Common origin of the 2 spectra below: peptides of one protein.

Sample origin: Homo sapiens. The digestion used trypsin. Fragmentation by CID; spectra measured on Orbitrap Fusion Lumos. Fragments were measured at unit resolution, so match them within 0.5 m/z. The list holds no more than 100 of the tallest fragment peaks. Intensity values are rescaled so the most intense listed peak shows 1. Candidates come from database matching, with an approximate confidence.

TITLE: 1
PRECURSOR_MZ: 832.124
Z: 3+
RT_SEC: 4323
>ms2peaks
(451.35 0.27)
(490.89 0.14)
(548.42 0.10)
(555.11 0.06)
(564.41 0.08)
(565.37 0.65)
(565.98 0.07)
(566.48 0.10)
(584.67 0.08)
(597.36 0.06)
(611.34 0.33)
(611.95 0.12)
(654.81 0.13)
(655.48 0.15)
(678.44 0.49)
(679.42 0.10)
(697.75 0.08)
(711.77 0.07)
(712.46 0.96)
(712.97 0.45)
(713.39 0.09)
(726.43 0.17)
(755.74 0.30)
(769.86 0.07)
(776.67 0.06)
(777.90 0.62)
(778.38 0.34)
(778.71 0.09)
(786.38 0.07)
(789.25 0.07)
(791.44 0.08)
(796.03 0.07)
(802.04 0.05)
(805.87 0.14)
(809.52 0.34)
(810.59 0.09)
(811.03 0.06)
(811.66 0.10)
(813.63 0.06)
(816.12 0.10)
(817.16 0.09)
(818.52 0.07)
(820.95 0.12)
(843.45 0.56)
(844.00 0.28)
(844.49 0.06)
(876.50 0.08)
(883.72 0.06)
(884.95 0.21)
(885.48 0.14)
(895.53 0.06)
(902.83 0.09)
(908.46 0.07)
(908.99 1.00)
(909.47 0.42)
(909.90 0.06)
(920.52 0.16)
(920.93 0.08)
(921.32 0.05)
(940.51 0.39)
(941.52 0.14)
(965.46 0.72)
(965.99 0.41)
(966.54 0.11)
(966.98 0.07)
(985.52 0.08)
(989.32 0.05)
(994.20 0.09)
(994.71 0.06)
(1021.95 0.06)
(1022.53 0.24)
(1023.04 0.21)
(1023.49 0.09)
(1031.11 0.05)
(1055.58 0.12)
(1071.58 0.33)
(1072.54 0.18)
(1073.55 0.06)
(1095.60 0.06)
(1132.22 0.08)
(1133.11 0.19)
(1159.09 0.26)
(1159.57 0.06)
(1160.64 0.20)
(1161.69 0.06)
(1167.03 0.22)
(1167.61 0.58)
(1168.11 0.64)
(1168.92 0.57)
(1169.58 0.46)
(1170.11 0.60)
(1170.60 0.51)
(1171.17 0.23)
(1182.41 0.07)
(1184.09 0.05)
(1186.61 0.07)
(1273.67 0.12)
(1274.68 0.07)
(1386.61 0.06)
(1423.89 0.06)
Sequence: (tmtpro)-NK(tmtpro)EQLSDMMMINK(tmtpro) (0.99)
Matched peaks:
451.35: y1
565.37: y2
678.44: y3
809.52: y4
940.51: y5
1071.58: y6
1186.61: y7
1273.67: y8
490.89: b3 2+
611.34: b5 2+
654.81: b6 2+
1423.89: b7
712.46: b7 2+
777.90: b8 2+
843.45: b9 2+
908.99: b10 2+
965.46: b11 2+
1022.53: b12 2+
791.44: y4-H2O
679.42: y3 isotope
810.59: y4 isotope
941.52: y5 isotope
1072.54: y6 isotope
1274.68: y8 isotope

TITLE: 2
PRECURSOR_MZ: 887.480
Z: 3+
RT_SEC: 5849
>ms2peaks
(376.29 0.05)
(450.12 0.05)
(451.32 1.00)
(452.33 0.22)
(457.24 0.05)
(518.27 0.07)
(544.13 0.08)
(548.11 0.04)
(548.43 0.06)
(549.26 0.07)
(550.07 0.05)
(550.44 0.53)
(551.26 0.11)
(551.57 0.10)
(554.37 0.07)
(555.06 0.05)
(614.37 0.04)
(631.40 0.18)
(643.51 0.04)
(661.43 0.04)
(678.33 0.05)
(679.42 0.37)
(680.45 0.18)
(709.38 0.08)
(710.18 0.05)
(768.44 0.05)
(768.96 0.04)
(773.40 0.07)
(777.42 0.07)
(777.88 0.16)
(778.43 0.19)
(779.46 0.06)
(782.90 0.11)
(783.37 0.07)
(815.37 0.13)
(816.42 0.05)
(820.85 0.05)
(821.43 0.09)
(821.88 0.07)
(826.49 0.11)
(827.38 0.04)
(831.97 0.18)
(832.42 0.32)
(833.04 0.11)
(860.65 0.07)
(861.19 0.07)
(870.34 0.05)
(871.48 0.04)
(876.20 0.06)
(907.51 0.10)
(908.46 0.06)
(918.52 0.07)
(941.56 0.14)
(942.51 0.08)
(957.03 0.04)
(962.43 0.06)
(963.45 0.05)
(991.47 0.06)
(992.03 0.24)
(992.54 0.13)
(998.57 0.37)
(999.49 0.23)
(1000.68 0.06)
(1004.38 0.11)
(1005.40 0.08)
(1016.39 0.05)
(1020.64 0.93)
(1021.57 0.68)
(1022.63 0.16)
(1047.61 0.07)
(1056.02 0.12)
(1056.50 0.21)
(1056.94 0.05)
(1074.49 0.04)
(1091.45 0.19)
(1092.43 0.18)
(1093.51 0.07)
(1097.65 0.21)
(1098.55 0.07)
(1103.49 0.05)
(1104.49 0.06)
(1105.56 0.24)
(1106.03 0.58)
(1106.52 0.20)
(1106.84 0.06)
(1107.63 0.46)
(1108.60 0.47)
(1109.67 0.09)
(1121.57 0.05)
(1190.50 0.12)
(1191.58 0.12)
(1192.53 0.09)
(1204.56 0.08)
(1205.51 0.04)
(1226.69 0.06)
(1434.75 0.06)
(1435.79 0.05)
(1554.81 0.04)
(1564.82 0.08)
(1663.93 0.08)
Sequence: (tmtpro)-NVIFEISPTEEVGDFEVK(tmtpro) (0.99)
Matched peaks:
451.32: y1
550.44: y2
679.42: y3
826.49: y4
941.56: y5
998.57: y6
1097.65: y7
1226.69: y8
678.33: y9 2+
777.88: y11 2+
820.85: y12 2+
1121.57: y17 2+
518.27: b2
631.40: b3
778.43: b4
907.51: b5
1020.64: b6
1107.63: b7
1434.75: b10
782.90: b11 2+
832.42: b12 2+
860.65: b13 2+
991.47: b15 2+
1056.50: b16 2+
1106.03: b17 2+
661.43: y3-H2O
773.40: b11-H2O 2+
452.33: y1 isotope
551.26: y2 isotope
680.45: y3 isotope
779.46: b4 isotope
827.38: y4 isotope
908.46: b5 isotope
942.51: y5 isotope
999.49: y6 isotope
1021.57: b6 isotope
1098.55: y7 isotope
1435.79: b10 isotope

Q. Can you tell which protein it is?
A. Ras GTPase-activating-like protein IQGAP1 (IQGAP1, P46940).